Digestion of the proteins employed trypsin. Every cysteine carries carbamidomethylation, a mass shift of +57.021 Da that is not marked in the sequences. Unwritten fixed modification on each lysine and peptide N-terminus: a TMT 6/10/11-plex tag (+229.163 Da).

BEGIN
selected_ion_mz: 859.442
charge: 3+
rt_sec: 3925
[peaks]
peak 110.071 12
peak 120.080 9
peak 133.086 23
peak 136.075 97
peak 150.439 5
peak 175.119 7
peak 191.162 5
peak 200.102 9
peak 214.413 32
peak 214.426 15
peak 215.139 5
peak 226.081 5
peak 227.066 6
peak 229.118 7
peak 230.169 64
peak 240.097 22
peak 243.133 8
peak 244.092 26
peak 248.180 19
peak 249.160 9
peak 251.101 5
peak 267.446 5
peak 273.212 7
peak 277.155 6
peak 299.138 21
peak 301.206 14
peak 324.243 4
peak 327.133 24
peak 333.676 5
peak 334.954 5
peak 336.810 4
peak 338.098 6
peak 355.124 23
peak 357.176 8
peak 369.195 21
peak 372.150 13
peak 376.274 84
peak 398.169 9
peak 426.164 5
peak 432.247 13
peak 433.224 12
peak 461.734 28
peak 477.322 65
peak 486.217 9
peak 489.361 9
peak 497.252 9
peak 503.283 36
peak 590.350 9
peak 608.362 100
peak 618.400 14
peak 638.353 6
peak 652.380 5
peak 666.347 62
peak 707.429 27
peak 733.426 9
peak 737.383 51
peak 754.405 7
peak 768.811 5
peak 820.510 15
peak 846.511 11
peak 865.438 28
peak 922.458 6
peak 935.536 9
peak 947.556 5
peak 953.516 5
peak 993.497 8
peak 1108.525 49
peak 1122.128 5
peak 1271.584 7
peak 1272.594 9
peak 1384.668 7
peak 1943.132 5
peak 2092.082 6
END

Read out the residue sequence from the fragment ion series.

At charge 3+, a precursor m/z of 859.442 gives a neutral mass of 2575.304 Da.

y series (read from the C-terminus; start 19.018, water plus a proton):
y1 376.274: +357.256 = K(+229.16)
y2 477.322: +101.048 = T
y3 608.362: +131.040 = M
y4 707.429: +99.067 = V
y5 820.510: +113.081 = L/I
y6 935.536: +115.026 = D
Beyond the last y ion, up to the whole peptide (MH+): 1640.78 = an unread stretch

Series: b; read from: N-terminus; start: a proton (1.007):
b1 301.206: +300.199 = A with the terminal +229.16
b2 432.247: +131.041 = M
b3 503.283: +71.036 = A
b4 666.347: +163.064 = Y
b5 737.383: +71.036 = A
b6 865.438: +128.055 = Q
b7 922.458: +57.020 = G
b8 993.497: +71.039 = A
b9 1108.525: +115.028 = D
b10 1271.584: +163.059 = Y
b11 1384.668: +113.084 = L/I

Given the precursor mass, the b ion at 1384.668 and the y ion at 935.536 break bonds that are 257.11 apart: tentatively A + W, or E + Q, order unknown

These singly charged ions give only part of the sequence: AMAYAQGADYL[257.11 Da]DLVMTK. Each L may be isoleucine.

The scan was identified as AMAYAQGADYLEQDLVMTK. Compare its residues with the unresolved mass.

Gap 257.11 -> EQ (257.101)
The whole peptide comes to 2575.307 Da, against 2575.304 measured.

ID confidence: almost certain
Peak assignments: 376.274 -> y1 +K | 477.322 -> y2 +T | 608.362 -> y3 +M | 707.429 -> y4 +V | 820.510 -> y5 +L | 935.536 -> y6 +D | 301.206 -> b1 +A | 432.247 -> b2 +M | 503.283 -> b3 +A | 666.347 -> b4 +Y | 737.383 -> b5 +A | 865.438 -> b6 +Q | 922.458 -> b7 +G | 993.497 -> b8 +A | 1108.525 -> b9 +D | 1271.584 -> b10 +Y | 1384.668 -> b11 +L | 590.350 -> y3-H2O | 273.212 -> a1 | 638.353 -> a4 | 200.102 -> internal-AQ | 215.139 -> internal-LE-CO | 229.118 -> internal-DL | 243.133 -> internal-LE | 244.092 -> internal-QD | 249.160 -> internal-YL-CO | 277.155 -> internal-YL | 357.176 -> internal-QDL | 372.150 -> internal-QGAD | 486.217 -> internal-LEQD | 136.075 -> imm(Y) | 230.169 -> tag ion | 1272.594 -> b10 isotope